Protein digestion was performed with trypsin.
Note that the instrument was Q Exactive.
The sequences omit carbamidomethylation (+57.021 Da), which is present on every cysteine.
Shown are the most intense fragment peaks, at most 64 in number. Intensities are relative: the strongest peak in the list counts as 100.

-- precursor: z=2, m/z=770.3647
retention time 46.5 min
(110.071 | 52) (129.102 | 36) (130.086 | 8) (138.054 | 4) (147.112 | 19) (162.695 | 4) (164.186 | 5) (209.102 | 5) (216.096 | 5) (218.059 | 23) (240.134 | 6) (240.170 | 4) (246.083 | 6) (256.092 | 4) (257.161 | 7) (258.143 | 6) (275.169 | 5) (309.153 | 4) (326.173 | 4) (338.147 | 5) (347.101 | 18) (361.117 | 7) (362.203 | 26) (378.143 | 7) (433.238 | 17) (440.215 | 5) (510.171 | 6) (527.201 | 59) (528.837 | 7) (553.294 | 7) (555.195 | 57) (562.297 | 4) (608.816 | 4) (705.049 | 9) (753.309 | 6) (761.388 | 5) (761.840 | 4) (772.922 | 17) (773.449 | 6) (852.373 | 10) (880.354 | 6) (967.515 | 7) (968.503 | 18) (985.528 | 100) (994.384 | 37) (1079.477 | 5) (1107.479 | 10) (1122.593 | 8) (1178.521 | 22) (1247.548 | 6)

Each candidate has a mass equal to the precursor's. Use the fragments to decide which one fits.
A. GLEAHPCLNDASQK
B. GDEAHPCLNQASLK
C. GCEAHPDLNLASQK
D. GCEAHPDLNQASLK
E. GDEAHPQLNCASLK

The answer is GCEAHPDLNLASQK, option C. Matching the b and y ions to the spectrum gives 6 for A, 3 for B, 13 for C, 8 for D and 1 for E.

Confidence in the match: secure
Marked peaks:
147.112,y1
275.169,y2
362.203,y3
433.238,y4
773.449,y7
985.528,y9
1122.593,y10
218.059,b2
347.101,b3
555.195,b5
880.354,b8
1107.479,b10
1178.521,b11
129.102,y1-H2O
130.086,y1-NH3
257.161,y2-H2O
258.143,y2-NH3
967.515,y9-H2O
968.503,y9-NH3
1247.548,b12-H2O
527.201,a5
209.102,int AH
216.096,int SQ
338.147,int EAH
361.117,int CEA
440.215,int PDLN
553.294,int PDLNL
110.071,imm H